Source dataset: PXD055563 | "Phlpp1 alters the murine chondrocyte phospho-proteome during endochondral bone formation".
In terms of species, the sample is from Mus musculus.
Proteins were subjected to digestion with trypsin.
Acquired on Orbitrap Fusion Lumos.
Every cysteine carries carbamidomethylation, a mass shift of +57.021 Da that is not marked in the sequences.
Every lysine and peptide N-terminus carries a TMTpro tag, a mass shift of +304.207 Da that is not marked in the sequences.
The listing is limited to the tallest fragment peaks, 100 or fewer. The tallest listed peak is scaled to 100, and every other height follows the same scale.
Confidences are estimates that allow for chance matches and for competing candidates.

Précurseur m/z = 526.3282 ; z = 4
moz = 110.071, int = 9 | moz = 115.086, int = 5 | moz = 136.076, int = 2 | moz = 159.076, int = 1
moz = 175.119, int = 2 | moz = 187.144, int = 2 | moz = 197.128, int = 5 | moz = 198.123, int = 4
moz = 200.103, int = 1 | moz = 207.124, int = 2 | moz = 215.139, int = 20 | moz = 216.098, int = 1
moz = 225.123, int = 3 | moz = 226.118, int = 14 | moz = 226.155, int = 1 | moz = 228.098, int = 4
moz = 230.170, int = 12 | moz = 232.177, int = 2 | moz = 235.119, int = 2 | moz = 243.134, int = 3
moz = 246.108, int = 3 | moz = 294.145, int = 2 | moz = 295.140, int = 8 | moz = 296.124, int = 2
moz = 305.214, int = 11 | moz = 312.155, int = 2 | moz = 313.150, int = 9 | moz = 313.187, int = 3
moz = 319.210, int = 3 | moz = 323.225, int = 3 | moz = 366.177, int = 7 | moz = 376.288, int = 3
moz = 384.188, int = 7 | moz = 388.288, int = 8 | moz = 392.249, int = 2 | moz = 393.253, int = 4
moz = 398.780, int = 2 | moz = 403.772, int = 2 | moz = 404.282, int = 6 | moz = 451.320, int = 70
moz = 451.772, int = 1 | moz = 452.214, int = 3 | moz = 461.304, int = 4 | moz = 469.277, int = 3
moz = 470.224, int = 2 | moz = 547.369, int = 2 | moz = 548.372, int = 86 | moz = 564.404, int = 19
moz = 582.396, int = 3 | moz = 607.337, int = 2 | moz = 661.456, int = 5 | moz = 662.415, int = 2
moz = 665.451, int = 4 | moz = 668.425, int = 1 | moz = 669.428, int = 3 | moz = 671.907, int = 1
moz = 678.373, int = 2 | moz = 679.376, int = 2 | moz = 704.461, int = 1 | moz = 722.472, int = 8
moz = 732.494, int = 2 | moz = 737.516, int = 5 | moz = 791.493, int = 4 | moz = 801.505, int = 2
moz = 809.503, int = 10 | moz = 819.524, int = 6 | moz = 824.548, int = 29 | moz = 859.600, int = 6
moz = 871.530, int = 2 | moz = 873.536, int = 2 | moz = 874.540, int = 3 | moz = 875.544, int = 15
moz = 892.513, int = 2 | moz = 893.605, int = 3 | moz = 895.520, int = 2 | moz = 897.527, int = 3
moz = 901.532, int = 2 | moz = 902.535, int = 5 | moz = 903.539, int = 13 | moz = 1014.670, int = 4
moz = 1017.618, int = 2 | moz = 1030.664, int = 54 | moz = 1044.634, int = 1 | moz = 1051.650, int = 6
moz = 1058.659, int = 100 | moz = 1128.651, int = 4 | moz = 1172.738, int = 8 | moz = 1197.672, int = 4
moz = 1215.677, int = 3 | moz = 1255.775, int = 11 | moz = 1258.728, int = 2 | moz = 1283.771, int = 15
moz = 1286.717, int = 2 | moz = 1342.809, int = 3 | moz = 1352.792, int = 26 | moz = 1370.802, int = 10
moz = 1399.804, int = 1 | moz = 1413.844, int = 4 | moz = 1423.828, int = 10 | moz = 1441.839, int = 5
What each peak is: 110.071 = imm(H), 159.076 = int. SA, 198.123 = int. PQ-CO, 207.124 = int. PH-CO, 216.098 = int. QS, 226.118 = int. PQ, 235.119 = int. PH, 295.140 = int. PQS-H2O, 305.214 = whole tag, 313.150 = int. PQS, 384.188 = int. PQSA, 403.772 = b2-H2O^2+, 451.320 = y1, 461.304 = b3^2+, 548.372 = y2, 661.456 = y3, 732.494 = y4, 737.516 = b1, 819.524 = y5, 824.548 = b2, 893.605 = a3, 1030.664 = a4, 1044.634 = y7, 1051.650 = precursor^2+, 1058.659 = b4, 1255.775 = a6, 1283.771 = b6, 1342.809 = a7, 1352.792 = b7-H2O, 1370.802 = b7, 1413.844 = a8, 1423.828 = b8-H2O, 1441.839 = b8
Assignment: KSPHPQSALPK, 99%
Mods: only the fixed ones
Precursor error: +0.4 ppm
Cleavages seen: 9 of 10
Protein's organism: Mus musculus
Measured neutral mass: 2101.284 Da